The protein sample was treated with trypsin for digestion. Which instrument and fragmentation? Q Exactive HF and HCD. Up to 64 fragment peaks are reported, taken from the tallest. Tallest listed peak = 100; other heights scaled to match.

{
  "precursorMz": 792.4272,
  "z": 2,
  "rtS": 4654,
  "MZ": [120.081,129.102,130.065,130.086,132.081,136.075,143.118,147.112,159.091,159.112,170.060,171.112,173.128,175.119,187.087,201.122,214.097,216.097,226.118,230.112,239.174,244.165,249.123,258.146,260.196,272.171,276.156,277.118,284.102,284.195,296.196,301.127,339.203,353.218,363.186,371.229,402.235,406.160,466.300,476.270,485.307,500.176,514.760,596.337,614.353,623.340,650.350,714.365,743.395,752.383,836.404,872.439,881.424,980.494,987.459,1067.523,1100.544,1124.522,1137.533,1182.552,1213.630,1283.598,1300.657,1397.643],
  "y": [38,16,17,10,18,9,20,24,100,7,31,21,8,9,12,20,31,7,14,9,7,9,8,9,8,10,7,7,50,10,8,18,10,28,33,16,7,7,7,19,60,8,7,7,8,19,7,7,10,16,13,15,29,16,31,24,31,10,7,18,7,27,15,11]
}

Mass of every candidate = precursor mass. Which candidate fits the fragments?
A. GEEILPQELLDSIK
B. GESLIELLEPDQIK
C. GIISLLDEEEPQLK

GIISLLDEEEPQLK (C).

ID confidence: high, 99%
Annotation: 485.307: y4 | 987.459: y8 | 1100.544: y9 | 353.218: b4-H2O | 147.112: y1 | 171.112: b2 | 143.118: a2 | 129.102: y1-H2O | 371.229: b4 | 1300.657: y11 | 872.439: y7 | 130.086: y1-NH3 | 743.395: y6 | 339.203: PQL internal | 284.195: b3 | 260.196: y2 | 614.353: y5 | 466.300: b5-H2O | 1213.630: y10 | 596.337: y5-H2O